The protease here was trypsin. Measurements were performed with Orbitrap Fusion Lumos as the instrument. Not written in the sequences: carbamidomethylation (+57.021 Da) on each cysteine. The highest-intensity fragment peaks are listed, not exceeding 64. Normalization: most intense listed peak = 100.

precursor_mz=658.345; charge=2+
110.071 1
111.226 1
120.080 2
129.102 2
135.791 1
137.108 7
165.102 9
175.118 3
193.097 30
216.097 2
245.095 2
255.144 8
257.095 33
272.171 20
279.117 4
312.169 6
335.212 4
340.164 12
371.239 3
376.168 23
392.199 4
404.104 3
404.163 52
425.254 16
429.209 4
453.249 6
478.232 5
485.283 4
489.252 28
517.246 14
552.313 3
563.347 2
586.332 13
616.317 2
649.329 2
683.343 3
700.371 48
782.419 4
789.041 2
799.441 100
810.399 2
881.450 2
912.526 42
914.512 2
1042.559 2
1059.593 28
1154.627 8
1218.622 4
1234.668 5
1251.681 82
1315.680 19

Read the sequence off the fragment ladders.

The precursor, m/z 658.345 with charge state 2+, has neutral mass 1314.675 Da.

The y ladder begins at 19.018 (water plus a proton) and is read from the C-terminus:
y1 175.118: +156.100 = R
y2 272.171: +97.053 = P
y3 371.239: +99.068 = V
y4 485.283: +114.044 = N
y5 586.332: +101.049 = T
y6 700.371: +114.039 = N
y7 799.441: +99.070 = V
End of the y ladder to MH+: 516.24 = a gap that this step does not resolve

b ions, from the N-terminus, starting at a proton (1.007):
b 517.246: +516.239 = a gap that this step does not resolve
b 616.317: +99.071 = V

Combined: {516.239}VNTNVPR. These steps give only the mass of each gap.

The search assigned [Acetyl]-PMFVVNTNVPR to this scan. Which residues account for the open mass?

516.239 = [Acetyl]-PMFV (calculated 516.241)
The whole peptide comes to 1314.675 Da, against 1314.675 measured.

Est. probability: 99%
Assigned peaks: {"y1": 175.118, "y2": 272.171, "y3": 371.239, "y4": 485.283, "y5": 586.332, "y6": 700.371, "y7": 799.441, "b4": 517.246, "b5": 616.317, "y2-NH3": 255.144, "y6-NH3": 683.343, "y7-NH3": 782.419, "a4": 489.252, "prec": 1315.680, "int(VNTN)": 429.209, "immonium F": 120.080}